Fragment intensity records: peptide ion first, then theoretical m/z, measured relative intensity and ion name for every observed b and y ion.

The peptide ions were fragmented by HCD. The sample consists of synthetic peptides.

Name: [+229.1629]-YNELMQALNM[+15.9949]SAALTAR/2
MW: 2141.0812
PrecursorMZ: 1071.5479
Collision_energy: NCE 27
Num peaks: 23
175.119 13 y1
246.156 10 y2
347.204 19 y3
393.234 22 b1
460.288 11 y4
507.276 10 b2
531.325 7 y5
602.362 9 y6
636.319 24 b3
689.394 11 y7
697.350 6 y13^2
749.403 35 b4
880.444 34 b5
950.472 15 y9
1008.502 31 b6
1063.556 100 y10
1079.539 19 b7
1134.594 15 y11
1192.623 17 b8
1262.652 14 y12
1306.666 6 b9
1393.693 8 y13
1506.777 7 y14

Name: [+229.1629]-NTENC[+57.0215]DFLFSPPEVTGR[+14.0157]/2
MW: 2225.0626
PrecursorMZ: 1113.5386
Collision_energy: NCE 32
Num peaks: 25
189.135 21 y1
246.156 7 y2
344.213 32 b1
347.204 10 y3
445.261 15 b2
446.272 26 y4
574.303 36 b3
575.315 11 y5
672.367 13 y6
688.346 19 b4
769.420 100 y7
848.377 10 b5
856.452 51 y8
963.404 78 b6
1003.521 32 y9
1110.472 36 b7
1116.605 19 y10
1223.556 39 b8
1263.673 45 y11
1370.625 32 b9
1378.700 10 y12
1457.657 43 b10
1538.731 8 y13
1652.774 11 y14
1781.816 7 y15

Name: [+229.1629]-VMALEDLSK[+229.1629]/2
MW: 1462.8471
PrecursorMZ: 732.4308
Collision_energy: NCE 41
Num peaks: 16
329.239 100 b1
376.276 45 y1
460.279 85 b2
463.308 46 y2
531.316 80 b3
576.392 62 y3
644.400 33 b4
691.419 28 y4
773.443 24 b5
820.461 25 y5
888.470 80 b6
933.545 19 y6
1001.554 11 b7
1004.583 15 y7
1088.586 6 b8
1135.623 23 y8

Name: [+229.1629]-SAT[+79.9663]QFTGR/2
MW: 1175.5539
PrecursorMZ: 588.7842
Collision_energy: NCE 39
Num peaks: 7
175.119 100 y1
232.140 23 y2
317.202 37 b1
333.188 25 y3
388.239 28 b2
480.257 25 y4
608.315 37 y5

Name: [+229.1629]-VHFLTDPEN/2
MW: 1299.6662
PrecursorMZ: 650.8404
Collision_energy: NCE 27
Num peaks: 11
133.061 9 y1
329.239 8 b1
359.156 96 y3
466.298 9 b2
471.766 42 b6^2
474.183 10 y4
584.814 45 b8^2
613.366 18 b3
726.450 25 b4
827.498 17 b5
942.525 100 b6

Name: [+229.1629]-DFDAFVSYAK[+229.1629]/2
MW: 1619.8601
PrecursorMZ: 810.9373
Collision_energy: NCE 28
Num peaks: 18
345.197 32 b1
376.276 33 y1
447.313 24 y2
492.266 11 b2
607.292 100 b3
610.376 16 y3
678.330 26 b4
697.408 58 y4
796.477 40 y5
825.398 44 b5
924.466 43 b6
943.545 20 y6
1011.498 17 b7
1014.582 65 y7
1129.609 12 y8
1174.562 5 b8
1245.599 13 b9
1276.677 16 y9

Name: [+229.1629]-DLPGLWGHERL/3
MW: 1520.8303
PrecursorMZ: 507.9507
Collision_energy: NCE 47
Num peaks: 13
277.656 7 y4^2
288.203 11 y2
306.167 1 y5^2
345.197 100 b1
417.246 11 y3
458.281 75 b2
554.305 8 y4
555.334 19 b3
611.326 27 y5
612.355 61 b4
725.440 4 b5
797.405 8 y6
967.511 1 y8

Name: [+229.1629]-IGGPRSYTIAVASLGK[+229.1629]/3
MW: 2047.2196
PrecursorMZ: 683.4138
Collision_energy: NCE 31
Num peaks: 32
273.694 4 y3^2
317.210 4 y4^2
343.254 10 b1
352.729 1 y5^2
355.729 8 b5^2
376.276 19 y1
399.245 3 b6^2
400.276 2 b2
433.297 100 y2
457.297 2 b3
480.777 3 b7^2
531.301 10 b8^2
546.381 31 y3
587.843 23 b9^2
623.361 81 b10^2
633.413 61 y4
669.895 2 y11^2
672.896 84 b11^2
704.450 53 y5
708.414 64 b12^2
751.930 31 b13^2
796.472 1 y13^2
803.519 11 y6
808.472 10 b14^2
836.983 4 b15^2
853.494 9 y15^2
874.556 8 y7
987.640 2 y8
1061.594 1 b8
1174.678 2 b9
1245.715 3 b10
1344.784 1 b11

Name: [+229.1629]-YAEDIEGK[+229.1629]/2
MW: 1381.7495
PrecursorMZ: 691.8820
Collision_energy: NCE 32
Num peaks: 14
376.276 13 y1
393.234 42 b1
433.297 59 y2
464.271 27 b2
562.340 30 y3
593.313 26 b3
675.424 74 y4
708.340 100 b4
790.451 30 y5
821.424 26 b5
919.493 24 y6
950.467 42 b6
990.531 52 y7
1007.488 7 b7

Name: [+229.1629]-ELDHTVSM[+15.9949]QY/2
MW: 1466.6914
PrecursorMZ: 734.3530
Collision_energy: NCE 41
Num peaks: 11
182.081 4 y1
310.140 2 y2
359.213 14 b1
413.219 17 b5^2
462.753 2 b6^2
472.297 8 b2
506.269 3 b7^2
587.324 100 b3
724.383 23 b4
825.430 9 b5
924.499 3 b6

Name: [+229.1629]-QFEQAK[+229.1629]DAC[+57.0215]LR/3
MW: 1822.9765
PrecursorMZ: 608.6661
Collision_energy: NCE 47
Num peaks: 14
120.081 33 imm F
175.119 100 y1
288.203 18 y2
358.229 92 b1
448.234 10 y3
505.297 33 b2
519.271 99 y4
595.850 4 b6^2
634.340 34 b3
653.364 20 b7^2
660.351 2 y9^2
762.398 15 b4
833.435 11 b5
1062.593 3 y7

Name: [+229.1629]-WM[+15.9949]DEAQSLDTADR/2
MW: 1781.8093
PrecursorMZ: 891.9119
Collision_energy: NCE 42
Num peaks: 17
175.119 100 y1
290.146 5 y2
361.183 12 y3
416.250 24 b1
462.231 91 y4
563.285 2 b2
577.258 9 y5
678.312 6 b3
690.342 7 y6
777.374 7 y7
807.354 5 b4
878.392 5 b5
905.432 3 y8
976.469 12 y9
1006.450 2 b6
1105.512 19 y10
1220.539 5 y11

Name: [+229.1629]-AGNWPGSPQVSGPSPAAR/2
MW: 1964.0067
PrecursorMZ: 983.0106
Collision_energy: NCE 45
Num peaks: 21
175.119 41 y1
246.156 5 y2
301.207 39 b1
358.229 46 b2
414.246 19 y4
472.272 100 b3
598.331 9 y6
655.352 12 y7
658.351 31 b4
742.384 12 y8
755.404 2 b5
812.425 7 b6
841.453 6 y9
899.457 11 b7
969.511 2 y10
1066.564 11 y11
1124.569 3 b9
1153.596 2 y12
1210.617 4 y13
1307.670 13 y14
1493.750 1 y15

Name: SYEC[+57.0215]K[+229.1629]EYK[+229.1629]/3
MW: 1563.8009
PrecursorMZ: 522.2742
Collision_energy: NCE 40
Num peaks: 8
251.103 34 b2
376.276 100 y1
380.145 5 b3
513.323 39 y4^2
539.339 69 y2
593.339 58 y5^2
657.860 51 y6^2
668.382 41 y3